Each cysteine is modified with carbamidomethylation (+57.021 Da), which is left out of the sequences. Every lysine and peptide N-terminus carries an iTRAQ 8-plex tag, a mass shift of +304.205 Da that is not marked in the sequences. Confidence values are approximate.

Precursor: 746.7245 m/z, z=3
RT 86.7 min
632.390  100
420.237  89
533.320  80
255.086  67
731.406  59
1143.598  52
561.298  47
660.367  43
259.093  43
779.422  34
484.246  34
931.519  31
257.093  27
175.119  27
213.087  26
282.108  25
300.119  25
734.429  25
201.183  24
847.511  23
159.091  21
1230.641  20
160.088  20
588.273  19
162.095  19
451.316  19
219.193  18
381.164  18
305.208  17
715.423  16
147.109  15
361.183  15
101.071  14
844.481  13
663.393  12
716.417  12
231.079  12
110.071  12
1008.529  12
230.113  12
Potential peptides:
#1 DIVM(ox)TQSPDSLAVSLGER: 0.99
PTMs: oxidation on M4
Monoisotopic mass: 2237.1516 Da
Share of listed intensity explained: 62%
Bond coverage: 13 of 17
Source protein: Immunoglobulin kappa variable 4-1 (IGKV4-1, P06312)
Position in protein: 21-38
Species: Homo sapiens
Precursor neutral mass: 2237.152 Da
Cleavage: one end was not made by the enzyme
Matched peaks:
m/z 101.071: imm(Q)
m/z 175.119: y1+
m/z 213.087: internal-PD
m/z 230.113: internal-TQ
m/z 282.108: internal-SPD-H2O
m/z 300.119: internal-SPD
m/z 361.183: y3+
m/z 420.237: b1+
m/z 533.320: b2+
m/z 561.298: y5+
m/z 632.390: b3+
m/z 660.367: y6+
m/z 715.423: b4-CH4SO+
m/z 731.406: y7+
m/z 779.422: b4+
m/z 844.481: y8+
m/z 931.519: y9+
m/z 1008.529: b6+
m/z 1143.598: y11+
m/z 1230.641: y12+

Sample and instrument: Sample origin: Homo sapiens. Sample conditions: material: uterosacral ligament connective tissue. Digestion enzyme: trypsin. Which instrument? Q Exactive.